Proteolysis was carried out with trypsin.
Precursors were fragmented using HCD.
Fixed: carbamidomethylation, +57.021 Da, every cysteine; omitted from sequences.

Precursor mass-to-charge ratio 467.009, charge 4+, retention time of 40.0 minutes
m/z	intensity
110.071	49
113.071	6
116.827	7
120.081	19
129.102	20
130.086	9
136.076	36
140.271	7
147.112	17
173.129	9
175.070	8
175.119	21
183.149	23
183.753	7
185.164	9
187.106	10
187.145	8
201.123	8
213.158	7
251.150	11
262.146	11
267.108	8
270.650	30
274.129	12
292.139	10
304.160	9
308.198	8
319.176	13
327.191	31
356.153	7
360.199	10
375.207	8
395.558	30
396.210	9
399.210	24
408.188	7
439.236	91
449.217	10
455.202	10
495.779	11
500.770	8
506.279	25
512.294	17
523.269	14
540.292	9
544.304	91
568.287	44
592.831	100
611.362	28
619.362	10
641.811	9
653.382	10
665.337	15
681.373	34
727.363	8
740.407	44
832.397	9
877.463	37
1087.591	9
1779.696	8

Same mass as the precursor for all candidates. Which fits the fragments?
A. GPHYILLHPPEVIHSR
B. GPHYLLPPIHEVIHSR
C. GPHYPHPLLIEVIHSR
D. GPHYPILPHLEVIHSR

GPHYLLPPIHEVIHSR, choice B. Matches among the b and y ions: 12 for A, 16 for B, 8 for C and 12 for D.

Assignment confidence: almost certain, 99%
Peak identities:
- 175.119: y1 +R
- 399.210: y3 +HS
- 512.294: y4 +I
- 611.362: y5 +V
- 740.407: y6 +E
- 877.463: y7 +H
- 439.236: y7++
- 495.779: y8++ +I
- 1087.591: y9 +P
- 544.304: y9++
- 592.831: y10++ +P
- 395.558: y10+++
- 292.139: b3 +GPH
- 455.202: b4 +Y
- 568.287: b5 +L
- 681.373: b6 +L
- 274.129: b3-H2O
- 540.292: a5
- 185.164: int(VI-CO)
- 213.158: int(VI)
- 251.150: int(IH)
- 267.108: int(HE)
- 308.198: int(LPP)
- 110.071: immonium H
- 136.076: immonium Y